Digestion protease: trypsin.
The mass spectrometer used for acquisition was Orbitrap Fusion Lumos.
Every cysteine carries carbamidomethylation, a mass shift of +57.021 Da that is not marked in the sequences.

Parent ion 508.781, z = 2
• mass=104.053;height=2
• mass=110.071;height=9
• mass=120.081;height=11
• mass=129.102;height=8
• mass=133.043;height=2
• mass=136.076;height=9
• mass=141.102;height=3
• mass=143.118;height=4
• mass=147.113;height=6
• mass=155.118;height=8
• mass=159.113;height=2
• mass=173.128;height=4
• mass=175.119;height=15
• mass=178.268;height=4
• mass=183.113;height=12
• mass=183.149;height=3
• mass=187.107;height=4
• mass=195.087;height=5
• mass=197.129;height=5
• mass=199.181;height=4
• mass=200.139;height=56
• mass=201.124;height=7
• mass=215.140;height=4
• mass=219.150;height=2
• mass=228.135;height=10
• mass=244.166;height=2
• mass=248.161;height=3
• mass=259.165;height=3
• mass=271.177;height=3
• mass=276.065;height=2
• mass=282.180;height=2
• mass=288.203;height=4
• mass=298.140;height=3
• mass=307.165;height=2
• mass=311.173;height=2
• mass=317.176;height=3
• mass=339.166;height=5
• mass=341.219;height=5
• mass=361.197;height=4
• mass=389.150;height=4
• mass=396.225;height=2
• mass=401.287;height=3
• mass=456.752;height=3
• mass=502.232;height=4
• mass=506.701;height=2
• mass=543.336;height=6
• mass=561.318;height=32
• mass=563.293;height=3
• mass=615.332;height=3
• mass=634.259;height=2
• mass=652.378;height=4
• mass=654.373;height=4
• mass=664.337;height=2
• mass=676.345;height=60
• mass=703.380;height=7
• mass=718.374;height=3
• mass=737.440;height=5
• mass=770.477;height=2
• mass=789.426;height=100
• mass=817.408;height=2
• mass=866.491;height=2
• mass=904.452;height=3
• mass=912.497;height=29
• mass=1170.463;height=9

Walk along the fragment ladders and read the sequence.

Since the precursor at m/z 508.781 has charge 2+, its neutral mass is 1015.547 Da.

y ladder, starting at 19.018 for water plus a proton, read from the C-terminus:
y1 175.119: +156.101 = R
y2 288.203: +113.084 = L/I
y3 401.287: +113.084 = L/I
y4 561.318: +160.031 = C(+57.02)
y5 676.345: +115.027 = D
y6 789.426: +113.081 = L/I
Beyond the last y ion, up to the whole peptide (MH+): 227.13 = a gap that fits A + R, or L/I + N, or Q + V (order open)

b series, reading in from the N-terminus, initial value a proton (1.007):
b2 228.135: +227.128 = a gap that fits A + R, or L/I + N, or Q + V (order open)
b3 341.219: +113.084 = L/I

From these steps alone: [gap 227.128]LDCLLR. Mass does not tell L from I, so L stands for either.

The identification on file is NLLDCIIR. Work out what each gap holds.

Gap 227.128 -> NL (227.127)
The whole peptide comes to 1015.548 Da, against 1015.547 measured.

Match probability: 99%
Peak assignments: {"C(cam) immonium": 133.043, "y1": 175.119, "a2": 200.139, "b2": 228.135, "y2-NH3": 271.177, "int. DC": 276.065, "y2": 288.203, "b3": 341.219, "int. LDC": 389.150, "y3": 401.287, "int. LLDC": 502.232, "y4": 561.318, "y5": 676.345, "y6": 789.426}